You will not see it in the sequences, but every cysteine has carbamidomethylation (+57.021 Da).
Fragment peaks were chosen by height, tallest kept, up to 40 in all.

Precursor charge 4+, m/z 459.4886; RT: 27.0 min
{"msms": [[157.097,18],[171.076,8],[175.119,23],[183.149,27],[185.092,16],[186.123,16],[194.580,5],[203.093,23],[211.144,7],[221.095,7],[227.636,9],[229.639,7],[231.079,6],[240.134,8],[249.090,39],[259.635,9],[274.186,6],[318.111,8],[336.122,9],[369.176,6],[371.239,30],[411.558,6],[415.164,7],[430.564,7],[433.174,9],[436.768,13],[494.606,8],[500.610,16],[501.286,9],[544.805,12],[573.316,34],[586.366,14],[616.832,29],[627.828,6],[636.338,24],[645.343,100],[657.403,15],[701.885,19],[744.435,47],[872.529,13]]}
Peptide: M[Oxidation]TSPIGSGSEKSAKSPVR
How sure: almost certain
Alternative assignments: -
PTMs: oxidation on M1 | Chemical formula: C75H131N23O28S | Calculated mass: 1833.9255 Da | Mass error: -0.1 ppm | Matched intensity: 86% | Bonds covered: 16 of 17 | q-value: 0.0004 | Precursor neutral mass: 1833.925 Da
Ions assigned:
y1 175.119
y2 274.186
y3 371.239
y3++ 186.123
y4++ 229.639
y5 586.366
y6 657.403
y7 744.435
y8 872.529
y8++ 436.768
y9++ 501.286
y10++ 544.805
y11++ 573.316
y12++ 616.832
y12+++ 411.558
y13++ 645.343
y13+++ 430.564
y14++ 701.885
y15+++ 500.610
b2 249.090
b3 336.122
b4 433.174
y13-H2O++ 636.338
b2-CH4SO 185.092
b2-H2O 231.079
b3-H2O 318.111
b4-CH4SO 369.176
b4-H2O 415.164
a2 221.095
internal PI-CO 183.149
internal PI 211.144

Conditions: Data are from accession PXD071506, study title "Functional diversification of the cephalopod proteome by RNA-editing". Species in the dataset: Homo sapiens and Doryteuthis pealeii. Proteins were subjected to digestion with trypsin. Tandem mass spectra were obtained on Orbitrap Exploris 480 by means of HCD fragmentation.